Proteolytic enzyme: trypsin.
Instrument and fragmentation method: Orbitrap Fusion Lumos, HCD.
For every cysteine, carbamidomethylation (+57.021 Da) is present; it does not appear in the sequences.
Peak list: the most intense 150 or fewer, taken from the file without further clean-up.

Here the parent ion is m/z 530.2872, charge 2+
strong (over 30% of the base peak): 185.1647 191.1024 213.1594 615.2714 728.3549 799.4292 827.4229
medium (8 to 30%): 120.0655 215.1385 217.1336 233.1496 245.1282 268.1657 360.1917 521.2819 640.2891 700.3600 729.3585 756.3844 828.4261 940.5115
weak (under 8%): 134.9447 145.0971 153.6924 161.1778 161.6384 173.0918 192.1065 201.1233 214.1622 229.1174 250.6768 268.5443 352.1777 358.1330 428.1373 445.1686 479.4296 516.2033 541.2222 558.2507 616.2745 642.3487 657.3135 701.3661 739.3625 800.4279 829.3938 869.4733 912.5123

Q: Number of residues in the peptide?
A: 9 residues in total.

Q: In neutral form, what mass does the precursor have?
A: In daltons, 1058.560, from (m/z − 1.00728) × 2.

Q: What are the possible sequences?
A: RDDEVIVLT
Estimated probability: 0.99

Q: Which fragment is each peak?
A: y(1) (120.0655) | y(2) (233.1496) | b(4) (516.2033) | b(5) (615.2714) | b(6) (728.3549) | b(7) (827.4229) | b(8) (940.5115) | y(2)-H2O (215.1385) | a(6) (700.3600) | a(7) (799.4292) | a(8) (912.5123) | prec-H2O^2 (521.2819) | internal-VI-CO (185.1647) | internal-EV-CO (201.1233) | internal-VI (213.1594) | internal-EV (229.1174) | internal-VI isotope (214.1622) | b(5) isotope (616.2745) | a(6) isotope (701.3661) | b(6) isotope (729.3585) | a(7) isotope (800.4279) | b(7) isotope (828.4261)

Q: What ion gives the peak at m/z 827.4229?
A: The annotation at m/z 827.4229 is b(7), which stands for the first 7 residues (RDDEVIV), charge 1+.

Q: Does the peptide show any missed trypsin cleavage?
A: 1, located after R1.